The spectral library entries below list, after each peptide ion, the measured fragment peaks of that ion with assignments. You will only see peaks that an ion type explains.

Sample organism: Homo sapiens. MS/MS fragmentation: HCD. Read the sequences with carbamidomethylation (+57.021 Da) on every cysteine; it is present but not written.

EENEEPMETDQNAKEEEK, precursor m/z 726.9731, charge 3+
101.071 / 8 "immonium Q", 102.055 / 23 "a1", 129.102 / 40 "y1-H2O", 147.113 / 10 "y1", 201.106 / 22 "int(PM-CO)",
226.082 / 17 "int(EN-H2O)", 229.100 / 16 "int(PM)", 231.098 / 24 "a2", 241.082 / 31 "b2-H2O", 244.093 / 42 "int(EN)",
258.145 / 12 "y2-H2O", 259.092 / 21 "b2", 276.155 / 15 "y2", 340.133 / 8 "int(EPM-H2O)", 355.125 / 44 "b3-H2O",
358.143 / 18 "int(EPM)", 373.136 / 20 "b3", 484.169 / 18 "b4-H2O", 534.241 / 8 "y4", 574.217 / 9 "int(PMETD)",
596.278 / 13 "y10^2", 660.797 / 8 "y11^2", 765.840 / 13 "y13-H2O^2", 774.847 / 100 "y13^2", 830.361 / 16 "y14-H2O^2",
847.419 / 8 "y7", 975.477 / 8 "y8", 1090.499 / 10 "y9", 1191.550 / 16 "y10", 1320.589 / 11 "y11"
Assignment confidence: secure, 99%

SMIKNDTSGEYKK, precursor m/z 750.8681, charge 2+
129.102 / 100 "y1-H2O", 130.086 / 9 "y1-NH3", 136.075 / 8 "immonium Y", 147.112 / 18 "y1", 191.085 / 25 "a2",
219.079 / 46 "b2", 242.186 / 14 "int(IK)", 275.207 / 11 "y2", 292.165 / 11 "int(YK)", 332.164 / 7 "b3",
438.270 / 13 "y3", 585.294 / 29 "y10^2", 641.834 / 23 "y11^2", 689.325 / 8 "b6", 812.413 / 20 "y7",
927.438 / 15 "y8", 1023.471 / 11 "y9-H2O", 1041.481 / 60 "y9", 1063.472 / 10 "b10", 1169.577 / 37 "y10",
1226.530 / 8 "b11", 1282.655 / 10 "y11"
Assignment confidence: probable, 90%

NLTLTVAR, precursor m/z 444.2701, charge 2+
175.120 / 7 "y1", 187.145 / 4 "int(LT-CO)", 200.140 / 58 "a2", 211.109 / 4 "b2-NH3", 215.140 / 4 "int(LT)",
228.135 / 15 "b2", 229.131 / 4 "y2-NH3", 246.158 / 4 "y2", 298.178 / 2 "int(TLT-H2O)", 311.173 / 7 "b3-H2O",
316.188 / 2 "int(TLT)", 321.702 / 4 "y6-H2O^2", 328.198 / 2 "y3-NH3", 329.182 / 4 "b3", 345.227 / 5 "y3",
429.247 / 2 "y4-NH3", 435.265 / 3 "parent-H2O^2", 446.274 / 26 "y4", 559.359 / 37 "y5", 642.395 / 4 "y6-H2O",
660.407 / 100 "y6", 773.491 / 2 "y7"
Assignment confidence: secure, 99%

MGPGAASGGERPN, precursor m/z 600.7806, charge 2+
104.054 / 11 "immonium M", 127.087 / 11 "int(GP-CO)", 155.083 / 30 "int(GP)", 200.104 / 11 "int(GAA)", 212.104 / 11 "y2-H2O",
226.120 / 31 "int(PGA)", 230.115 / 17 "y2", 283.141 / 15 "int(GPGA)", 297.156 / 15 "int(PGAA)", 414.183 / 19 "b5",
498.236 / 16 "y4-NH3", 506.747 / 100 "y11^2", 526.247 / 8 "y12-H2O^2", 535.258 / 32 "y12^2", 572.282 / 13 "y5",
591.772 / 12 "parent-H2O^2", 629.303 / 53 "y6", 699.313 / 9 "y7-NH3", 716.336 / 93 "y7", 770.343 / 15 "y8-NH3",
787.373 / 93 "y8", 858.409 / 32 "y9", 898.400 / 9 "y10-NH3", 915.431 / 37 "y10"
Assignment confidence: secure, 99%